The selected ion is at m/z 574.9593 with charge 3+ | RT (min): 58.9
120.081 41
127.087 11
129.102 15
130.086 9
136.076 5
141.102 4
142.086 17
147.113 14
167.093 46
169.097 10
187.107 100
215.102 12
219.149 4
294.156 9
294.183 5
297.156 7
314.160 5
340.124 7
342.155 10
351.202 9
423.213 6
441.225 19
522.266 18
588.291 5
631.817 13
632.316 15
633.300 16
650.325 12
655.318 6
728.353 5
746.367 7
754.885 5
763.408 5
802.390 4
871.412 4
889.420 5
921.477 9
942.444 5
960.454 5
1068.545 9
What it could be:
1. DVFVH[Carbamidomethyl]FSAIQGNGFK (confidence 0.90)
Mods: carbamidomethylation on H5
Chemical formula: C80H115N21O22
Matched intensity: 76%
Bond coverage: 11 of 14
Stretches of unproven order: D1-V2, F3-V4, G11-N12
Ions assigned: imm. F = 120.081, y1-18 = 129.102, y1-17 = 130.086, y1 = 147.113, a2 = 187.107, b2 = 215.102, int. VH[Carbamidomethyl] = 294.156, y2 = 294.183, int. H[Carbamidomethyl]F-28 = 314.160, int. H[Carbamidomethyl]F = 342.155, y3 = 351.202, int. FVH[Carbamidomethyl] = 441.225, y5 = 522.266, int. FVH[Carbamidomethyl]F = 588.291, y11^2+ = 631.817, y11^2+ isotope = 632.316, y6-17 = 633.300, y6 = 650.325, b5 = 655.318, y13-17^2+ = 746.367, y13^2+ = 754.885, y7 = 763.408, b6 = 802.390, b7-18 = 871.412, b7 = 889.420, y9 = 921.477, b8-18 = 942.444, b8 = 960.454, y10 = 1068.545

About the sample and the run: The sample was prepared from Escherichia coli. Digested with trypsin. Mass spectrometer Q Exactive, fragmentation HCD.